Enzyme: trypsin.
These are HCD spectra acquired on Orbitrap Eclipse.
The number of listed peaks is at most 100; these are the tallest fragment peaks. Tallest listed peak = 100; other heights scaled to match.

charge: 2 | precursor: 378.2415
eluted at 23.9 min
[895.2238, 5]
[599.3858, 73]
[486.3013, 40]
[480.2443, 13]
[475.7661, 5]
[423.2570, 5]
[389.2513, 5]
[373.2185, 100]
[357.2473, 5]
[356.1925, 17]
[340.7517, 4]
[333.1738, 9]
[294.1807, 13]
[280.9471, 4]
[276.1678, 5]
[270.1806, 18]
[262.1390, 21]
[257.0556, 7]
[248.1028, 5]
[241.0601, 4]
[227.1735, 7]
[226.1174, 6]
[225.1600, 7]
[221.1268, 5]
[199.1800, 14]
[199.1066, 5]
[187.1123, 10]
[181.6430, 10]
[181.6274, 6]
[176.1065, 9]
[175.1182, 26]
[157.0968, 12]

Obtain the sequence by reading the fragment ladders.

The precursor is at m/z 378.2415, its charge is 2+, and its neutral mass is 754.468 Da.

The y ladder begins at 19.018 (water plus a proton) and is read from the C-terminus:
y1 175.1182: +156.1004 = R
y2 276.1678: +101.0496 = T
y3 373.2185: +97.0507 = P
y4 486.3013: +113.0828 = L/I
y5 599.3858: +113.0845 = L/I
Last y -> MH+ (whole peptide): 156.09 = a gap that may be R, or G + V (this step gives no order)

Series: b; read from: N-terminus; start: a proton (1.007):
b? 157.0968: +156.0895 = a gap that may be R, or G + V (this step gives no order)
b? 270.1806: +113.0838 = L/I

Together the steps give [gap 156.0895]LLPTR, with each open stretch written as its mass. L stands for leucine or isoleucine, which have the same mass.

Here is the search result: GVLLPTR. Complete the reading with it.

The gap of 156.0895 is GV, calculated 156.090.
Calculated mass 754.470 Da; observed 754.468 Da.

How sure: high
Peak annotations: 373.2185 y3, 599.3858 y5, 486.3013 y4, 175.1182 y1, 270.1806 b3, 356.1925 y3-NH3, 199.1800 internal-LL-CO, 157.0968 b2, 227.1735 internal-LL, 276.1678 y2, 199.1066 internal-PT